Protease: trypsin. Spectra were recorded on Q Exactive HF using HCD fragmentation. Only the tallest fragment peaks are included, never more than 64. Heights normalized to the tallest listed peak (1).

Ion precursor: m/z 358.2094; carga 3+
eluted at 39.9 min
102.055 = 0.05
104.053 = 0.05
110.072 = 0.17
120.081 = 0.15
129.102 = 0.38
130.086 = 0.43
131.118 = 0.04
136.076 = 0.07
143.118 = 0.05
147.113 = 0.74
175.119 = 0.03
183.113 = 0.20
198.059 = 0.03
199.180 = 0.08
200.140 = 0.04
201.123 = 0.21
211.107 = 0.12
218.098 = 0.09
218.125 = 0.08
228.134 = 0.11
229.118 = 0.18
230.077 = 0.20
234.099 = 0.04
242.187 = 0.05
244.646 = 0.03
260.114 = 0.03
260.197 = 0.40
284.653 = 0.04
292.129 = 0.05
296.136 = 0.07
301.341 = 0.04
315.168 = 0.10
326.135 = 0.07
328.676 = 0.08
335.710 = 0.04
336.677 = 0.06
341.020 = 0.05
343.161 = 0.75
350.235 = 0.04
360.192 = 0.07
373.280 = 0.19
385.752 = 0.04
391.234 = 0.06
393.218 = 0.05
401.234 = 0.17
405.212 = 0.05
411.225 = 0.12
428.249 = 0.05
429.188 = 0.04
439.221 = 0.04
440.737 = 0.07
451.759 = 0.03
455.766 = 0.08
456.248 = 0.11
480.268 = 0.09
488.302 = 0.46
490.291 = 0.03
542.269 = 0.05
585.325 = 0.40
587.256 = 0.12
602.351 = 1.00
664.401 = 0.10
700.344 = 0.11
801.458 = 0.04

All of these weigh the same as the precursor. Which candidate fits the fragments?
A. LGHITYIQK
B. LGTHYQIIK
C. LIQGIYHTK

B. Count of matched b and y ions: 3 for A, 9 for B and 2 for C.

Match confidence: 99%
Peaks accounted for: y1 at 147.113; y2 at 260.197; y3 at 373.280; y5 at 664.401; y6 at 801.458; y6^2+ at 401.234; y7^2+ at 451.759; y8^2+ at 480.268; b6 at 700.344; y1-H2O at 129.102; y1-NH3 at 130.086; y2-H2O at 242.187; a2 at 143.118; int GTH at 296.136; int YQI at 405.212; int HYQ at 429.188; int HYQI at 542.269; imm(H) at 110.072; imm(Y) at 136.076